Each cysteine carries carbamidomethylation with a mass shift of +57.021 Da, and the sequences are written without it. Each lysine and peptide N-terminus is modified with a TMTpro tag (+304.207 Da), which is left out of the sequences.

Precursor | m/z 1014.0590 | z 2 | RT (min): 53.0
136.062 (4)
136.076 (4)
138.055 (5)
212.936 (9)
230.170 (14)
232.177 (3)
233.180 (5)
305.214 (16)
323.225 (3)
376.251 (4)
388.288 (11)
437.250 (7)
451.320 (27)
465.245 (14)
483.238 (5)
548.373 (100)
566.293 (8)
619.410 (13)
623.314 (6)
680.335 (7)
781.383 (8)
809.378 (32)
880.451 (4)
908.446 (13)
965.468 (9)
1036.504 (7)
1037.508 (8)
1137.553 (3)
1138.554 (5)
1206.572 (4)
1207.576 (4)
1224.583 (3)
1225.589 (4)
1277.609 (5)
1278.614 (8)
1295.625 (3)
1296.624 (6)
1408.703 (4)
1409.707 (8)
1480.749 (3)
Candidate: CTGGEVGATSALAPK
P(correct): 99%
Modifications: only the fixed ones | Chemical formula: C74[13C]14H149N19[15N]4O28S | Monoisotopic mass: 2026.1014 Da | Bond coverage: 14 of 14 | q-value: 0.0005 | Organism: Mus musculus | Residues whose order the peaks leave open: none
Fragment annotation:
136.062 (4) ?
136.076 (4) ?
138.055 (5) ?
212.936 (9) ?
230.170 (14) ?
232.177 (3) ?
233.180 (5) ?
305.214 (16) tag ion
323.225 (3) ?
376.251 (4) ?
388.288 (11) ?
437.250 (7) a1
451.320 (27) y1
465.245 (14) b1
483.238 (5) ?
548.373 (100) y2
566.293 (8) b2
619.410 (13) y3
623.314 (6) b3
680.335 (7) b4
781.383 (8) a5
809.378 (32) b5
880.451 (4) a6
908.446 (13) b6
965.468 (9) b7
1036.504 (7) b8
1037.508 (8) b8 iso1
1137.553 (3) b9
1138.554 (5) ?
1206.572 (4) b10-H2O
1207.576 (4) b10-H2O iso1
1224.583 (3) b10
1225.589 (4) b10 iso1
1277.609 (5) b11-H2O
1278.614 (8) ?
1295.625 (3) b11
1296.624 (6) ?
1408.703 (4) b12
1409.707 (8) ?
1480.749 (3) ?

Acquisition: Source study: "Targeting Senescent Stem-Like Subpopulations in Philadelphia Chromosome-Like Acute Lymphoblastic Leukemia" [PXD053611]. Sample: Mus musculus. Sample details: run type: fraction series; material: leukemia cells from xenograft; health: CRLF2-rearranged Ph-like B-cell acute lymphoblastic leukemia; treatment: ruxolitinib in vivo; extract: TiO2 phosphopeptide enrichment; mixed channels: ruxolitinib 0, 3, 7, 28, 56 days in two xenograft models; fraction: 2. Proteolytic enzyme: trypsin. Precursors were fragmented using HCD; instrument: Q Exactive HF.